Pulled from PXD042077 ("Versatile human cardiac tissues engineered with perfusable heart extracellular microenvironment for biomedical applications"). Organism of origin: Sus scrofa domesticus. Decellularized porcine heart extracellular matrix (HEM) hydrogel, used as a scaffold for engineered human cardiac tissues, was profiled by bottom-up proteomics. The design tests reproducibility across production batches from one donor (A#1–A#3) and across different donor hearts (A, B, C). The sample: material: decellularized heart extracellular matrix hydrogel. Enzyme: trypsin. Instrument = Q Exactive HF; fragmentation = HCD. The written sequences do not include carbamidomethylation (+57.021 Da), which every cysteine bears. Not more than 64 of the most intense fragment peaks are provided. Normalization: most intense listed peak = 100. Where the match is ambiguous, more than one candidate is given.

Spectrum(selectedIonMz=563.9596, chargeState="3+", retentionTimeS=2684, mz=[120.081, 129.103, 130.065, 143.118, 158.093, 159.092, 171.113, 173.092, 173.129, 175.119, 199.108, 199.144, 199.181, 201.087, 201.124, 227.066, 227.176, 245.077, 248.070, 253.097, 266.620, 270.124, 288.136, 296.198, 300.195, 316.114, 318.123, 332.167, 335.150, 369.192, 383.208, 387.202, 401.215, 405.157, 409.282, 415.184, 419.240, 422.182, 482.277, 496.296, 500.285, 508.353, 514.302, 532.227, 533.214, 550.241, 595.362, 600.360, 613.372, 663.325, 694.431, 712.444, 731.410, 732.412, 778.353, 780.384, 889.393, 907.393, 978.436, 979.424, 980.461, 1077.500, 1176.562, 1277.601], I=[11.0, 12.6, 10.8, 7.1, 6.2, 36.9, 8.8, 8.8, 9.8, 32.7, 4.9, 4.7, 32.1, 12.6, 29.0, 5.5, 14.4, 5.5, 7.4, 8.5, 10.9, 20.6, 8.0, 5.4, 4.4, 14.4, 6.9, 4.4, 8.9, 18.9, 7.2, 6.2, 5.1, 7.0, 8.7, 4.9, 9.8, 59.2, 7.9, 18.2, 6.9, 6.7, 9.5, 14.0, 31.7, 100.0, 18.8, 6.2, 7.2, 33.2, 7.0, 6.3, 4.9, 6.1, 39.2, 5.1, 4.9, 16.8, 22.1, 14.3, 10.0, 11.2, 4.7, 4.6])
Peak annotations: 175.119 is y1 | 335.150 is y2 | 422.182 is y3 | 550.241 is y4 | 663.325 is y5 | 332.167 is y5^2 | 778.353 is y6 | 907.393 is y7 | 978.436 is y8 | 1077.500 is y9 | 1176.562 is y10 | 227.176 is b2 | 514.302 is b4 | 613.372 is b5 | 712.444 is b6 | 158.093 is y1-NH3 | 318.123 is y2-NH3 | 405.157 is y3-NH3 | 532.227 is y4-H2O | 533.214 is y4-NH3 | 266.620 is y4-H2O^2 | 889.393 is y7-H2O | 780.384 is y13-NH3^2 | 496.296 is b4-H2O | 595.362 is b5-H2O | 694.431 is b6-H2O | 199.181 is a2 | 143.118 is int(VA-CO) | 171.113 is int(VA) | 173.092 is int(AE-CO) | 173.129 is int(TV-CO) | 199.144 is int(VV) | 201.087 is int(AE) | 201.124 is int(TV) | 227.066 is int(ED-H2O) | 245.077 is int(ED) | 248.070 is int(SC) | 270.124 is int(WT-H2O) | 288.136 is int(WT) | 300.195 is int(TVV) | 316.114 is int(AED) | 369.192 is int(WTV-H2O) | 387.202 is int(WTV) | 415.184 is int(VAED) | 500.285 is int(LWTV) | 159.092 is immonium W
Putative IDs:
* LLWTVVAEDIQSCR [high]
PTMs: only the fixed ones
Formula: C74H120N20O23S
Calculated monoisotopic mass: 1688.8556 Da
Intensity explained: 84%
Observed mass: 1688.857 Da
Residues the ladder does not order: W3-T4